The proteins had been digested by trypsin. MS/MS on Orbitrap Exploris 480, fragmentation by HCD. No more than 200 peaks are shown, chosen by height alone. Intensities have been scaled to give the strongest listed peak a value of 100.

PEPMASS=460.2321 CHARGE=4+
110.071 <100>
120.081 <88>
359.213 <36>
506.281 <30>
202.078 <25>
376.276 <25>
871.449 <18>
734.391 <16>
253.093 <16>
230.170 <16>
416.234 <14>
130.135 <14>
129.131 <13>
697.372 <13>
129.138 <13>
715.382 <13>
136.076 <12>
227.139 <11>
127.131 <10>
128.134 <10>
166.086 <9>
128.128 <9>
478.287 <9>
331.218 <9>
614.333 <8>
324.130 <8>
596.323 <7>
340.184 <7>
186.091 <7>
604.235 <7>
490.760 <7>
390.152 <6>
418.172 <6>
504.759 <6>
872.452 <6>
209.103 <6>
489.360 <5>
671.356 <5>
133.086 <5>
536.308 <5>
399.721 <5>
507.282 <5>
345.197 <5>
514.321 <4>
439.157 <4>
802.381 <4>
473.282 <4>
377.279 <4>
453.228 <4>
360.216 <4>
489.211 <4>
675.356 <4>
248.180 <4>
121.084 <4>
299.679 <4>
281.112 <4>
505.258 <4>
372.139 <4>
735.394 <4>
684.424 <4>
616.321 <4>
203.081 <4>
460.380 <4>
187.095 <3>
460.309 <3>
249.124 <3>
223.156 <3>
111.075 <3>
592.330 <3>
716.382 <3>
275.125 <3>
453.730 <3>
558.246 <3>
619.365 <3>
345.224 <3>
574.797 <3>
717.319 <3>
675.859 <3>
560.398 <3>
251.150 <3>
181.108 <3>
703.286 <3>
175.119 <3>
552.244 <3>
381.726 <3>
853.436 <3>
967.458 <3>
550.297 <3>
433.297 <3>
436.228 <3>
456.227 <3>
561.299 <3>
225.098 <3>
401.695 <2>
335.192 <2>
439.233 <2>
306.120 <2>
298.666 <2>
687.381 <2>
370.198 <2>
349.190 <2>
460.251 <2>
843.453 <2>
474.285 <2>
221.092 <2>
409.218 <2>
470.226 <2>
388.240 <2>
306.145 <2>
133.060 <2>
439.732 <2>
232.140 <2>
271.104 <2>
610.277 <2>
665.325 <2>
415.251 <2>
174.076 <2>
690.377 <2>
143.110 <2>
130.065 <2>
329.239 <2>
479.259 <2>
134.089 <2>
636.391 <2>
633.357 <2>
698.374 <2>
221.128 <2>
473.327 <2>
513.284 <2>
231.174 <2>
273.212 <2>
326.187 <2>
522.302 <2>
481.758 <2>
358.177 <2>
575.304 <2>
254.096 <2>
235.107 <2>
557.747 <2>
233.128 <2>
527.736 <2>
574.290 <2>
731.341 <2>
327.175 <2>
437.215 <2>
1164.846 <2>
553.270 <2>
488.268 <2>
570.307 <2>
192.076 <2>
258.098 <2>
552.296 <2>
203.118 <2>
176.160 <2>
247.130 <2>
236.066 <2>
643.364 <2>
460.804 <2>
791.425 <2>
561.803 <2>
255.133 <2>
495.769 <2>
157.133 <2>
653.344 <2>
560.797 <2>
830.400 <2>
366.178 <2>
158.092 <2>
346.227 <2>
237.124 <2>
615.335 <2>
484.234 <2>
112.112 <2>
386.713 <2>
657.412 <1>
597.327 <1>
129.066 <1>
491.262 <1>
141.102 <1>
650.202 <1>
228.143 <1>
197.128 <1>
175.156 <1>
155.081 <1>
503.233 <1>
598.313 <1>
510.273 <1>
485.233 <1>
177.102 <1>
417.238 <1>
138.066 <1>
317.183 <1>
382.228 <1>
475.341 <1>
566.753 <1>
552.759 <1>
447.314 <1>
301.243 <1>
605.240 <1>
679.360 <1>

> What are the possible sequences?
[TMT6plex]-EFIDHHLLDAHDF [very strong]

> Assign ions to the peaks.
110.071	immonium H
111.075	immonium H isotope
120.081	immonium F
121.084	immonium F isotope
127.131	tag reporter
128.128	tag reporter
128.134	tag reporter
129.131	tag reporter
129.138	tag reporter
130.135	tag reporter
166.086	y1+
181.108	internal AH-CO
209.103	internal AH
223.156	internal HL-CO
225.098	internal DH-CO
230.170	cleaved tag
231.174	cleaved tag isotope
247.130	internal HH-CO
251.150	internal HL
253.093	internal DH
254.096	internal DH isotope
275.125	internal HH
281.112	y2+
324.130	internal DAH
331.218	a1+
359.213	b1+
360.216	b1+ isotope
366.178	internal IDH
390.152	internal DHH
418.172	y3+
436.228	b5++
437.215	internal LDAH
439.157	internal DAHD
478.287	a2+
479.259	internal HLLD
484.234	y8++
488.268	b2-H2O+
489.211	y4+
503.233	internal IDHH
504.759	b6++
505.258	b6++ isotope
506.281	b2+
507.282	b2+ isotope
552.296	b7-H2O++
552.759	y9++
561.299	b7++
561.803	b7++ isotope
604.235	y5+
605.240	y5+ isotope
610.277	y10++
619.365	b3+
675.356	b9++
675.859	b9++ isotope
717.319	y6+
731.341	y12-H2O++
734.391	b4+
735.394	b4+ isotope
830.400	y7+
843.453	a5+
853.436	b5-H2O+
871.449	b5+
872.452	b5+ isotope
967.458	y8+

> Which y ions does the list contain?
y1, y2, y3, y4, y5, y6, y7, y8, y9 and y10.

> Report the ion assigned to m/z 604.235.
m/z 604.235: y5+, the last 5 residues (DAHDF), charge 1+.